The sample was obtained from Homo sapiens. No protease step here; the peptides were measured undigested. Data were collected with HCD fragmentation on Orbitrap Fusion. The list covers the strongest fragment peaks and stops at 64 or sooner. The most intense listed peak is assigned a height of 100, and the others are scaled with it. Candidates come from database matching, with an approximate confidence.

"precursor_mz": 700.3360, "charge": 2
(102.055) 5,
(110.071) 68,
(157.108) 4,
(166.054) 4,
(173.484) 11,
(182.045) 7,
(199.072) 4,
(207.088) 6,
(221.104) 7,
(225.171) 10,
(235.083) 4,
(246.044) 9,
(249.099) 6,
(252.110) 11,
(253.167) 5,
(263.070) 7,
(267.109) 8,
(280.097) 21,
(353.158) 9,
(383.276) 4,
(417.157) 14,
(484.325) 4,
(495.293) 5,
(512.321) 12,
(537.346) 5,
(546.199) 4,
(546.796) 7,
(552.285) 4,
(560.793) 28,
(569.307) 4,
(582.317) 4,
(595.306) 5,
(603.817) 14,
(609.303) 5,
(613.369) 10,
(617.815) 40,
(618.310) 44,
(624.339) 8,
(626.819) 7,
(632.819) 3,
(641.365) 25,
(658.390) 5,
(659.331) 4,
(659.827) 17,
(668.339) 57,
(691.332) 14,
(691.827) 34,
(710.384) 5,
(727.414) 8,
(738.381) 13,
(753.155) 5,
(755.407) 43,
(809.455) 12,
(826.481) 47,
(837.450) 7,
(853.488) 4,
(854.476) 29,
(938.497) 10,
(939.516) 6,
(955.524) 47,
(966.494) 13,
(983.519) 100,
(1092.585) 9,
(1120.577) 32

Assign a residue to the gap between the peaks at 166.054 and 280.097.
Subtraction gives 114.043, which matches the residue mass of asparagine (N) (114.043).

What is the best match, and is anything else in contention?
1) RLLEENVEHNM[Oxidation], confident, 99%

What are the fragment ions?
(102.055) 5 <imm. E>,
(110.071) 68 <imm. H>,
(157.108) 4 <none>,
(166.054) 4 <y1>,
(173.484) 11 <none>,
(182.045) 7 <none>,
(199.072) 4 <none>,
(207.088) 6 <none>,
(221.104) 7 <none>,
(225.171) 10 <none>,
(235.083) 4 <none>,
(246.044) 9 <none>,
(249.099) 6 <internal EH-H2O>,
(252.110) 11 <internal HN>,
(253.167) 5 <b2-NH3>,
(263.070) 7 <y2-NH3>,
(267.109) 8 <internal EH>,
(280.097) 21 <y2>,
(353.158) 9 <y3-CH4SO>,
(383.276) 4 <b3>,
(417.157) 14 <y3>,
(484.325) 4 <a4>,
(495.293) 5 <b4-NH3>,
(512.321) 12 <b4>,
(537.346) 5 <none>,
(546.199) 4 <y4>,
(546.796) 7 <none>,
(552.285) 4 <b9-NH3(2+)>,
(560.793) 28 <b9(2+)>,
(569.307) 4 <none>,
(582.317) 4 <none>,
(595.306) 5 <none>,
(603.817) 14 <none>,
(609.303) 5 <b10-NH3(2+)>,
(613.369) 10 <a5>,
(617.815) 40 <b10(2+)>,
(618.310) 44 <none>,
(624.339) 8 <b5-NH3>,
(626.819) 7 <none>,
(632.819) 3 <none>,
(641.365) 25 <b5>,
(658.390) 5 <none>,
(659.331) 4 <none>,
(659.827) 17 <none>,
(668.339) 57 <precursor-CH4SO(2+)>,
(691.332) 14 <precursor-H2O(2+)>,
(691.827) 34 <precursor-NH3(2+)>,
(710.384) 5 <none>,
(727.414) 8 <a6>,
(738.381) 13 <b6-NH3>,
(753.155) 5 <none>,
(755.407) 43 <b6>,
(809.455) 12 <none>,
(826.481) 47 <a7>,
(837.450) 7 <b7-NH3>,
(853.488) 4 <none>,
(854.476) 29 <b7>,
(938.497) 10 <none>,
(939.516) 6 <none>,
(955.524) 47 <a8>,
(966.494) 13 <b8-NH3>,
(983.519) 100 <b8>,
(1092.585) 9 <a9>,
(1120.577) 32 <b9>

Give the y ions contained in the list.
y1, y2, y3 and y4.